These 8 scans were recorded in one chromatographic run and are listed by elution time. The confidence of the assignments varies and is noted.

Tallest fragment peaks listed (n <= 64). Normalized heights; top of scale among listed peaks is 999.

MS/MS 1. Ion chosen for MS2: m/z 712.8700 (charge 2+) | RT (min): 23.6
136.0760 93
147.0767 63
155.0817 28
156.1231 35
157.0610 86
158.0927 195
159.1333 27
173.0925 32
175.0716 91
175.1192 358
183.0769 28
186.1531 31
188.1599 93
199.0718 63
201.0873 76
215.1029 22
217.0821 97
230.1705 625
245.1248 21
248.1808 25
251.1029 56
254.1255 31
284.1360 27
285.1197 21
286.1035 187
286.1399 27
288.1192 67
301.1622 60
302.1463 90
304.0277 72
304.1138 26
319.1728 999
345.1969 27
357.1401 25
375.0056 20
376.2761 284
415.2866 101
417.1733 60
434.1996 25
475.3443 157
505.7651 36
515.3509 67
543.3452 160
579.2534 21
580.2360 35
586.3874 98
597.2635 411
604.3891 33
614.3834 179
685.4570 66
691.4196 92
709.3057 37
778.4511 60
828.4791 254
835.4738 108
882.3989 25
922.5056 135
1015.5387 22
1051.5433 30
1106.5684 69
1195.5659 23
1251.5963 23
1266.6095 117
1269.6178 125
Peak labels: y1 +R at 175.1192; y3 +GS at 319.1728; y4 +D at 434.1996; y5 +Y at 597.2635; y8 +AVD at 882.3989; b2 +[TMT6plex]-KG at 415.2866; b3 +Q at 543.3452; b4 +A at 614.3834; b6 +VD at 828.4791; b8 +YD at 1106.5684; y1-NH3 at 158.0927; y2-NH3 at 245.1248; y3-H2O at 301.1622; y3-NH3 at 302.1463; y4-NH3 at 417.1733; y5-H2O at 579.2534; y5-NH3 at 580.2360; a3 at 515.3509; a4 at 586.3874; int(VD) at 215.1029; int(AVD) at 286.1399; imm Y at 136.0760; whole tag at 230.1705
Putative peptide: [TMT6plex]-KGQAVDYDGSR
Certainty: fairly confident, 90%
Theoretical neutral mass: 1423.7258 Da

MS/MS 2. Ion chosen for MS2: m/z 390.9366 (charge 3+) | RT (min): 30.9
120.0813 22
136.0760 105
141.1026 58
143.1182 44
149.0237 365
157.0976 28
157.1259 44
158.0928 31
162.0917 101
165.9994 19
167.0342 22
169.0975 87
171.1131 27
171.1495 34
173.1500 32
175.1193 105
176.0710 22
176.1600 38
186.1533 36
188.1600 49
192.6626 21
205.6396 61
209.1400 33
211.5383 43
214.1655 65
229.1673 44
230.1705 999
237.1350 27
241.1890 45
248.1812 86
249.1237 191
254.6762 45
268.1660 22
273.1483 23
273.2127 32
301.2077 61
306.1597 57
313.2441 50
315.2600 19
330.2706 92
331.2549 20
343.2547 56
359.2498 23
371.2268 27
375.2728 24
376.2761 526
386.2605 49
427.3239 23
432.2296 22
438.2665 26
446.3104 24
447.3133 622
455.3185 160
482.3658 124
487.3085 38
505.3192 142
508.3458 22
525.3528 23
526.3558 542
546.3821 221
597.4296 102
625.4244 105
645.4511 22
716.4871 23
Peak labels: y1 +K[TMT6plex] at 376.2761; y2 +A at 447.3133; y3 +V at 546.3821; y4 +V at 645.4511; y5 +A at 716.4871; b2 +K[TMT6plex]P at 455.3185; b3 +A at 526.3558; b4 +V at 625.4244; y1-NH3 at 359.2498; b3-H2O at 508.3458; b3-H2O 2+ at 254.6762; a1 at 330.2706; a2 at 427.3239; a4 at 597.4296; int(PAV) at 268.1660; whole tag at 230.1705
Putative peptide: K[TMT6plex]PAVVAK[TMT6plex]
Certainty: fairly confident, 85%
Theoretical neutral mass: 1169.7902 Da; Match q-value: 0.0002

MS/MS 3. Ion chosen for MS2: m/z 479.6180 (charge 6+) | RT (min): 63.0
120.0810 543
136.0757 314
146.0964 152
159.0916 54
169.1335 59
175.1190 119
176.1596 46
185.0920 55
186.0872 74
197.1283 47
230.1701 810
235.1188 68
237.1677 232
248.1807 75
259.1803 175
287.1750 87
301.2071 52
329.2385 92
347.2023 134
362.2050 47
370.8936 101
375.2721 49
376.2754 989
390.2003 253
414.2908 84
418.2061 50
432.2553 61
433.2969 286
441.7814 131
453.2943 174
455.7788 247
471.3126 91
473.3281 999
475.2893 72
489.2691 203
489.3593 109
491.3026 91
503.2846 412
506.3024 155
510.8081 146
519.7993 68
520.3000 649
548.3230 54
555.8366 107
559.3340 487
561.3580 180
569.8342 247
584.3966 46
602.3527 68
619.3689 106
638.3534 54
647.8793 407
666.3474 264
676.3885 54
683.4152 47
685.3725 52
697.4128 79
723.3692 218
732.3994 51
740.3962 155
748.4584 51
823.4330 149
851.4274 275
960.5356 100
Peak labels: y1 +K[TMT6plex] at 376.2754; y2 +G at 433.2969; y3 +D at 548.3230; y4 2+ +K[TMT6plex] at 453.2943; y5 2+ +D at 510.8081; y6 2+ +P at 559.3340; b4 2+ at 455.7788; b5 2+ +E at 520.3000; b5 3+ at 347.2023; b6 2+ +V at 569.8342; b7 2+ +V at 619.3689; b8 2+ +G at 647.8793; b8 3+ at 432.2553; b9 2+ +V at 697.4128; int(FTI) at 362.2050; int(PDK[TMT6plex]D) at 685.3725; imm F at 120.0810; whole tag at 230.1701
Putative peptide: [TMT6plex]-K[TMT6plex]EGHEVVGVFTIPDK[TMT6plex]DGK[TMT6plex] via the M+1 peak
Certainty: confident, 99%
Theoretical neutral mass: 2870.6677 Da; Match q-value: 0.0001

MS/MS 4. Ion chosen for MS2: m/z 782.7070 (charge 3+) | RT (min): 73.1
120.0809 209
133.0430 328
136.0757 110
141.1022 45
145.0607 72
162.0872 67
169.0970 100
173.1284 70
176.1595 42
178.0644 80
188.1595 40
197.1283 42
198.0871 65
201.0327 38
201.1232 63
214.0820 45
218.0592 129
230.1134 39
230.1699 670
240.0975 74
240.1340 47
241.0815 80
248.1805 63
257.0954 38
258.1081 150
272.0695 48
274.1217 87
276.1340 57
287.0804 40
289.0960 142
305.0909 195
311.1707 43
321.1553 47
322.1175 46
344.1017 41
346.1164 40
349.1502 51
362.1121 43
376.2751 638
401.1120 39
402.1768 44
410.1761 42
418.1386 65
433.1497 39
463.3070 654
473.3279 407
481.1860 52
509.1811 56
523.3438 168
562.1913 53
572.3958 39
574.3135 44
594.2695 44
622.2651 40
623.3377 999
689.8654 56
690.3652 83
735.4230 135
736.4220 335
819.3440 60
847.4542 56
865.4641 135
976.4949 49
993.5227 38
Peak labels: y1 +K[TMT6plex] at 376.2751; y2 +S at 463.3070; y3 +C[Carbamidomethyl] at 623.3377; y4 +I at 736.4220; y5 +E at 865.4641; y6 +Q at 993.5227; b2 +LC[Carbamidomethyl] at 274.1217; b6 at 622.2651; y5-H2O at 847.4542; y6-NH3 at 976.4949; b8-H2O at 819.3440; a6 at 594.2695; int(GS) at 145.0607; int(SI-CO) at 173.1284; int(SI) at 201.1232; int(C[Carbamidomethyl]G) at 218.0592; int(QE-CO) at 230.1134; int(QE-H2O) at 240.0975; int(QE) at 258.1081; int(FQ) at 276.1340; int(C[Carbamidomethyl]GS-H2O) at 287.0804; int(C[Carbamidomethyl]Q) at 289.0960; int(C[Carbamidomethyl]GS) at 305.0909; int(GC[Carbamidomethyl]Q) at 346.1164; int(GSGF) at 349.1502; int(C[Carbamidomethyl]GSG) at 362.1121; int(C[Carbamidomethyl]QE) at 418.1386; int(SGC[Carbamidomethyl]Q) at 433.1497; imm F at 120.0809; imm C(cam) at 133.0430; whole tag at 230.1699
Putative peptide: LC[Carbamidomethyl]GSGFQSIVSGC[Carbamidomethyl]QEIC[Carbamidomethyl]SK[TMT6plex]
Certainty: fairly confident, 90%
Theoretical neutral mass: 2345.1017 Da; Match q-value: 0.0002

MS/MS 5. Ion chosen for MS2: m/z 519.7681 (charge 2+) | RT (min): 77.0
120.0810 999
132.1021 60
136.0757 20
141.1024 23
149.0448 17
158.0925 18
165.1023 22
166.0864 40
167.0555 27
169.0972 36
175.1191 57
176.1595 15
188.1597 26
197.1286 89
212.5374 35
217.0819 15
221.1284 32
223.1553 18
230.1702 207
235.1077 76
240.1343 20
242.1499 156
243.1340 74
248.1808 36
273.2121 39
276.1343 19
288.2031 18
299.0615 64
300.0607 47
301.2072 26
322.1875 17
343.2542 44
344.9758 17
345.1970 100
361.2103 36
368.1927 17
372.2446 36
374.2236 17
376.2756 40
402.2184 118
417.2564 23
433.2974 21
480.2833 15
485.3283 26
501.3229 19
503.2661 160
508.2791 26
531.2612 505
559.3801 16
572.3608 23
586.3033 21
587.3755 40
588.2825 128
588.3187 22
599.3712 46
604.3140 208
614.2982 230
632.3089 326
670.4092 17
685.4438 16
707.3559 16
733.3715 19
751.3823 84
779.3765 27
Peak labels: y1 +L at 132.1021; y4 +TFQ at 508.2791; b1 +[TMT6plex]-D at 345.1970; b2 +G at 402.2184; b3 +E at 531.2612; b4 +T at 632.3089; b5 +F at 779.3765; y2-H2O at 242.1499; y2-NH3 at 243.1340; b4-H2O at 614.2982; a2 at 374.2236; a3 at 503.2661; a4 at 604.3140; a5 at 751.3823; int(FQ) at 276.1343; imm F at 120.0810; whole tag at 230.1702
Putative peptide: [TMT6plex]-DGETFQL
Certainty: confident, 98%
Theoretical neutral mass: 1037.5232 Da; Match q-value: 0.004

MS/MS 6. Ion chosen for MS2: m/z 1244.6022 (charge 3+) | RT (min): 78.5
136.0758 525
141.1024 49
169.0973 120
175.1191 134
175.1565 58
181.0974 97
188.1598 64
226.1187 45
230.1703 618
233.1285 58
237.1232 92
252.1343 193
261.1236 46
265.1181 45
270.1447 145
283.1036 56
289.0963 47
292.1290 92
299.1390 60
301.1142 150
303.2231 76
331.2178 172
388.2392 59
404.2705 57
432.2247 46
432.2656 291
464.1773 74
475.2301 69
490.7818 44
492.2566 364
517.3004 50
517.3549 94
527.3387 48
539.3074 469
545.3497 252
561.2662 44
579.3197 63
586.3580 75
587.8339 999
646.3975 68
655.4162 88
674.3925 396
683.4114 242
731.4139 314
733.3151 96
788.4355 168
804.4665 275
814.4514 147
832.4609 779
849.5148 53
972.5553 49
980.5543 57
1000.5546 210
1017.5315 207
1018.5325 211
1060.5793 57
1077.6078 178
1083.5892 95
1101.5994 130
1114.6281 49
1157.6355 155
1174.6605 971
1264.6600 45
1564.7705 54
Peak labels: y1 +R at 175.1191; y4 +PYG at 492.2566; y5 +K[TMT6plex] at 849.5148; y6 +M at 980.5543; y6 2+ at 490.7818; y7 +P at 1077.6078; y7 2+ at 539.3074; y8 +P at 1174.6605; y8 2+ at 587.8339; b1 +[TMT6plex]-T at 331.2178; b2 +T at 432.2656; b3 +L at 545.3497; b4 +E at 674.3925; b5 +G at 731.4139; b6 +T at 832.4609; b8 +PA at 1000.5546; b9 +T at 1101.5994; b10 +Y at 1264.6600; b13 +QGD at 1564.7705; y4-NH3 at 475.2301; y7-NH3 at 1060.5793; y8-NH3 at 1157.6355; y8-NH3 2+ at 579.3197; b3-H2O at 527.3387; b6-H2O at 814.4514; b9-H2O at 1083.5892; a1 at 303.2231; a2 at 404.2705; a3 at 517.3549; a4 at 646.3975; a6 at 804.4665; a8 at 972.5553; int(PA-CO) at 141.1024; int(PA) at 169.0973; int(PY-CO) at 233.1285; int(TY-CO) at 237.1232; int(TPA-H2O) at 252.1343; int(PY) at 261.1236; int(TY) at 265.1181; int(TPA) at 270.1447; int(C[Carbamidomethyl]AG) at 289.0963; int(YQ) at 292.1290; int(QGD) at 301.1142; int(YQGD) at 464.1773; int(PATYQ) at 561.2662; int(PMK[TMT6plex]) at 586.3580; int(PPMK[TMT6plex]) at 683.4114; imm Y at 136.0758; whole tag at 230.1703
Putative peptide: [TMT6plex]-TTLEGTPATYQGDVYYC[Carbamidomethyl]AGYDPPMK[TMT6plex]PYGR via the M+2 peak
Certainty: confident, 98%
Theoretical neutral mass: 3728.7897 Da; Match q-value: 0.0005

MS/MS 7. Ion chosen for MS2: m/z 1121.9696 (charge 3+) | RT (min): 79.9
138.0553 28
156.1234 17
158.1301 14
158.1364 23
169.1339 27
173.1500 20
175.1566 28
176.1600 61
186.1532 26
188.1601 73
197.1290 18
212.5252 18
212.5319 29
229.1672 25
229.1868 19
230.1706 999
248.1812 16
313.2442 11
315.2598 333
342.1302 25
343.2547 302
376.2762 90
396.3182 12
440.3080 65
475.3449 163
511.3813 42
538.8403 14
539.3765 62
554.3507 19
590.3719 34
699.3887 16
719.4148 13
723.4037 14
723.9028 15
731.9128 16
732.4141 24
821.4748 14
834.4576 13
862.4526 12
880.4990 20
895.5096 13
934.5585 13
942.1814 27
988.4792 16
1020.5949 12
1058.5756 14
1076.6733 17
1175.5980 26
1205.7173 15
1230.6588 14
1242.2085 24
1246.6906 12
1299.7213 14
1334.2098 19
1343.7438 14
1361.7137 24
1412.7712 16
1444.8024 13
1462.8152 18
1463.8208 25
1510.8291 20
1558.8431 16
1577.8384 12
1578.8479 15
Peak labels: y1 +K[TMT6plex] at 376.2762; y2 +V at 475.3449; y3 +D at 590.3719; y4 +E at 719.4148; y5 +K[TMT6plex] at 1076.6733; y5 2+ at 538.8403; y6 +E at 1205.7173; y8 +QE at 1462.8152; y8 2+ at 731.9128; y9 +D at 1577.8384; y11 2+ +LV at 895.5096; b1 +[TMT6plex]-I at 343.2547; b2 +P at 440.3080; b3 +V at 539.3765; b6 +PED at 880.4990; y8-H2O at 1444.8024; y8-NH3 2+ at 723.4037; a1 at 315.2598; a3 at 511.3813; int(PED) at 342.1302; int(PEDK[TMT6plex]) at 699.3887; int(PEDK[TMT6plex]Y) at 862.4526; whole tag at 230.1706; y8-NH3 2+ isotope at 723.9028; y8 2+ isotope at 732.4141; y8 isotope at 1463.8208; y9 isotope at 1578.8479
Putative peptide: [TMT6plex]-IPVPEDK[TMT6plex]YTALVDQEEK[TMT6plex]EDVK[TMT6plex] via the M+2 peak
Certainty: confident, 98%
Theoretical neutral mass: 3360.8840 Da; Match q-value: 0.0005

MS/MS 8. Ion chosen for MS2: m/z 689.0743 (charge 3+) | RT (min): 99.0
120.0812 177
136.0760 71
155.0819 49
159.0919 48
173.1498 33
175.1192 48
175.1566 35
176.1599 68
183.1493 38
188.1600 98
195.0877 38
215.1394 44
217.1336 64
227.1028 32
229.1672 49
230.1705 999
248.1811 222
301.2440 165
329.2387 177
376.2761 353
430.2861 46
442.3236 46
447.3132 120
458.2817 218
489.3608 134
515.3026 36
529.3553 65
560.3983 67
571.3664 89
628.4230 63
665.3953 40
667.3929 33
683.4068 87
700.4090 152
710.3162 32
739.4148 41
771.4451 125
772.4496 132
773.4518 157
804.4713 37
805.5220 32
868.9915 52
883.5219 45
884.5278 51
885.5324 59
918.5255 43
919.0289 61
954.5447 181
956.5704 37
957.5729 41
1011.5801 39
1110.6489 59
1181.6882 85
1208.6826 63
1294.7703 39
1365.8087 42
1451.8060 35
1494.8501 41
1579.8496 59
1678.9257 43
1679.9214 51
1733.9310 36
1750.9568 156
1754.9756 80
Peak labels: nothing assigned
Putative peptide: unidentified

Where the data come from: Sampled organism(s): Mus musculus. Mice were colonized from birth with the minimal microbiota Oligo-MM with or without Extibacter muris and fed a low-fat or high-fat diet for eight weeks. Liver proteomes were measured by TMT-labelled untargeted proteomics to assess the effect of E. muris colonization. Liver lysed in urea/CHAPS buffer, desalted, TMT-10-plex labelled; nano-UPLC (C18, 150 min gradient) on Q Exactive HF; search against mouse UniProt in ProteomeDiscoverer 2.2. The sample: material: liver. The protease used was trypsin. Spectra were acquired on Q Exactive HF.